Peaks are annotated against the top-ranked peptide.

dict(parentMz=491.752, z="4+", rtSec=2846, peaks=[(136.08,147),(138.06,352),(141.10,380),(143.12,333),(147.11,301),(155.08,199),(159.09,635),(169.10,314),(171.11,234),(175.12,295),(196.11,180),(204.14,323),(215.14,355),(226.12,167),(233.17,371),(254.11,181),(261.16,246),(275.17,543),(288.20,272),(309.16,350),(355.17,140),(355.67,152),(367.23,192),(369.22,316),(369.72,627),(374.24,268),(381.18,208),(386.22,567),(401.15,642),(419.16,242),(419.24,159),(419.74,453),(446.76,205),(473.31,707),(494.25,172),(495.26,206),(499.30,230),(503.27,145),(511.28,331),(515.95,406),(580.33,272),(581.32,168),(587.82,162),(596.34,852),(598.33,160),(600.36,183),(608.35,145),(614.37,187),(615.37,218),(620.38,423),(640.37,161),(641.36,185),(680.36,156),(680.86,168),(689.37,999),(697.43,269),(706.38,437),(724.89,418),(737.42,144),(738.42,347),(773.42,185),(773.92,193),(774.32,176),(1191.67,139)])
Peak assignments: 147.11: y1; 204.14: y2; 275.17: y3; 374.24: y4; 608.35: y6; 446.76: y8++; 511.28: y9++; 596.34: y11++; 689.37: y12++; 724.89: y13++; 773.42: y14++; 515.95: y14+++; 419.16: b4; 587.82: y11-NH3++; 680.36: y12-H2O++; 680.86: y12-NH3++; 254.11: b3-H2O; 401.15: b4-H2O; 159.09: immonium W; 773.92: y14++ isotope
ID: EAAM(ox)PAWGLEQRPHVAGK
P(correct): 0.99
Not ruled out: none close
PTMs: oxidation on M4
Elemental formula: C86H134N26O25S
Measured neutral mass: 1962.979 Da
Order not shown by the fragments: E1-M4, G8-L9, Q11-R12, P13-H14

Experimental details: The sample was obtained from Homo sapiens. Conditions of this sample: treatment: SP1 motif DNA; method: label-free; digestion: trypsin and LysC. The proteins underwent trypsin digestion. Ions fragmented via HCD.